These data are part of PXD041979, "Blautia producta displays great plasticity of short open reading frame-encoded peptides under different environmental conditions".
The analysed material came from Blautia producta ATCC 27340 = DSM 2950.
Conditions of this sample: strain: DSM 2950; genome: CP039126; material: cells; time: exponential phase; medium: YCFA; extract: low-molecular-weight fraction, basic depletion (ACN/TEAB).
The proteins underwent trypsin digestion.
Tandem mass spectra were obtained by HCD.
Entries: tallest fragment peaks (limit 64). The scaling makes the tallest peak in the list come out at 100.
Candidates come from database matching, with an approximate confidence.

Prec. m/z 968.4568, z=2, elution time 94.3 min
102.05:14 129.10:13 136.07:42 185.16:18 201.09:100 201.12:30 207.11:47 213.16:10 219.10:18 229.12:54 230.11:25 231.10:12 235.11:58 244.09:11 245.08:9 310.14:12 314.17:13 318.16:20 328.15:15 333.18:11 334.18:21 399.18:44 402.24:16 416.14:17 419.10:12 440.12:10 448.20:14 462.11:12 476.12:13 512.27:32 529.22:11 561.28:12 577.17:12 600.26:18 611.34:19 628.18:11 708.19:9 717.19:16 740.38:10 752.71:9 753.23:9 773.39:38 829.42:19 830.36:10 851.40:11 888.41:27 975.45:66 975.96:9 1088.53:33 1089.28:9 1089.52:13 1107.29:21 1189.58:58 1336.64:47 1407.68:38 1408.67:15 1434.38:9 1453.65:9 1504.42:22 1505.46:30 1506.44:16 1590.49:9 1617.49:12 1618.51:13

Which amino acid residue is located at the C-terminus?
R, arginine.

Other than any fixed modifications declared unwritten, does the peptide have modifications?
Yes, the peptide is modified: deamidation on N11.

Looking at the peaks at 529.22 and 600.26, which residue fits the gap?
For a gap of 71.04, the match is alanine (A), with residue mass 71.04.

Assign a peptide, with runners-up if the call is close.
1. DGDQLAFTISN(deam)GQADQVR: 99%

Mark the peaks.
402.24 -> y3 | 416.14 -> b4 | 529.22 -> b5 | 600.26 -> b6 | 773.39 -> y7 | 830.36 -> b8-H2O | 888.41 -> y8 | 975.45 -> y9 | 1088.53 -> y10 | 1189.58 -> y11 | 1336.64 -> y12 | 1407.68 -> y13